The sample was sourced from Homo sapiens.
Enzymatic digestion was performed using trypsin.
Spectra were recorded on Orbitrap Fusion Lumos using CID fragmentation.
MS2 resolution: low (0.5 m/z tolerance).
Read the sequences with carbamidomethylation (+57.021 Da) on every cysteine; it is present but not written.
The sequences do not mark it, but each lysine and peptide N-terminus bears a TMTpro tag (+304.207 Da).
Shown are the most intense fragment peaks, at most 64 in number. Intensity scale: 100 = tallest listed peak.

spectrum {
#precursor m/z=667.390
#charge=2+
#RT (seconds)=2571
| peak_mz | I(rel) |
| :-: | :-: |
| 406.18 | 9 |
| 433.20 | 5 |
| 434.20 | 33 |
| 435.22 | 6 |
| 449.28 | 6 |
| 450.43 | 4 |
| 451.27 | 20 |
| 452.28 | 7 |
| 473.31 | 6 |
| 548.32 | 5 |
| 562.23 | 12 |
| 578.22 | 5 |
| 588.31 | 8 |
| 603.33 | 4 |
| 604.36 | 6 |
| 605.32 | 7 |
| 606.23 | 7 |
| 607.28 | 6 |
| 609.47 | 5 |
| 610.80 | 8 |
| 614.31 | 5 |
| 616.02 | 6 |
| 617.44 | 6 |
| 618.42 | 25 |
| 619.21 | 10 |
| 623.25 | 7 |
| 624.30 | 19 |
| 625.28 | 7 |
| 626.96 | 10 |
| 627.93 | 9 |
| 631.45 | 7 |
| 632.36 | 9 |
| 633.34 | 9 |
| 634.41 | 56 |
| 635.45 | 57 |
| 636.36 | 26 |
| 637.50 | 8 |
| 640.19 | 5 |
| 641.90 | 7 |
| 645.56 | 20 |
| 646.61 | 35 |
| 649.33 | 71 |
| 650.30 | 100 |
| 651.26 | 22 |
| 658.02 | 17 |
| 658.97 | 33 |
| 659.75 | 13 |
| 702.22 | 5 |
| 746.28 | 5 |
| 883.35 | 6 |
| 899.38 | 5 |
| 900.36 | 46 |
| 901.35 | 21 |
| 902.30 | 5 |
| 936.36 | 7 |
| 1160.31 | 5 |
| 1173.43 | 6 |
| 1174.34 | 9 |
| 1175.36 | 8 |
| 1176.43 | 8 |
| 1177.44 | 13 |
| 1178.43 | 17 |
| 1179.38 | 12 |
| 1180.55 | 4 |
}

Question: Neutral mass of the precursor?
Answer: 1332.765 Da, where the mass equals 2 times (m/z − 1.00728).

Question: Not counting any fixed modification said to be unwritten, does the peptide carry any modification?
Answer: No modification to report.

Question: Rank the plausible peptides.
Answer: EPGGTHK, probability 85%

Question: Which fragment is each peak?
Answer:
451.27  y1+ +K
900.36  y6+
434.20  b1+ +E
883.35  b6+
406.18  a1+
588.31  b3+ or y2+
435.22  b1+ M+1
452.28  y1+ M+1
901.35  y6+ M+1

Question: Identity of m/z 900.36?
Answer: The annotation at m/z 900.36 is y6+, which stands for the last 6 residues (PGGTHK), charge 1+.

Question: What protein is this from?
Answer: Multifunctional protein CAD (CAD, P27708), residues 1476 to 1482.

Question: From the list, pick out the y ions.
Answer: y1 and y6.